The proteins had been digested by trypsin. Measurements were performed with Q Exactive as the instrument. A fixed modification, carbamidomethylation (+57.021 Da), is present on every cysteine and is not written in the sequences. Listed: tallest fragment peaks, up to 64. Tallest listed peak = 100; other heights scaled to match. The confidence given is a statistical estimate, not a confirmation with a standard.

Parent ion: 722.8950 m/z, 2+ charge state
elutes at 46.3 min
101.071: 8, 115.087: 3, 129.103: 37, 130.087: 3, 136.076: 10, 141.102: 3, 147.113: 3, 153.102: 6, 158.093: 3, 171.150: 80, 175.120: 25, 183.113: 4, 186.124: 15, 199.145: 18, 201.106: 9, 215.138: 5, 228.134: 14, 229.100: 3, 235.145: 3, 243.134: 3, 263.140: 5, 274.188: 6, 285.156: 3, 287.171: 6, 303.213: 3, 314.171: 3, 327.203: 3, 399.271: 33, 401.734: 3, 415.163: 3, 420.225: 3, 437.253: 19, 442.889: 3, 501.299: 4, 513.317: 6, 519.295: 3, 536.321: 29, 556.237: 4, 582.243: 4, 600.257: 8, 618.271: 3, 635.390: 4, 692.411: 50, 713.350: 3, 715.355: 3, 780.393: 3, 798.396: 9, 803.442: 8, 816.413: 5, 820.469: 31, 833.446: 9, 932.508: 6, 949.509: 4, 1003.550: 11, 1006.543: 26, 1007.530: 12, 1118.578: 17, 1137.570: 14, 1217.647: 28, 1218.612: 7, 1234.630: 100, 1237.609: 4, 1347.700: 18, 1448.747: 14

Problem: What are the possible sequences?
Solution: NIVDAVNSLSEKR
Probability correct: 99%

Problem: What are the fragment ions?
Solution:
mz,ion
158.09,y1-NH3
175.12,y1
228.13,b2
303.21,y2
327.20,b3
816.41,y7-NH3
833.45,y7
932.51,y8
1003.55,y9
1118.58,y10
1217.65,y11
Probable second peptide in the scan: VVDDTGKTLPMGEQGVVYVR, 3+, precursor 721.71. Ions: b2 199.15, y2 274.19, b3 314.17, y3 437.25, y4 536.32, y5 635.39, y6 692.41, y7 820.47, y8 949.51, y10 1137.57, y11 1234.63, y12 1347.70, y13 1448.75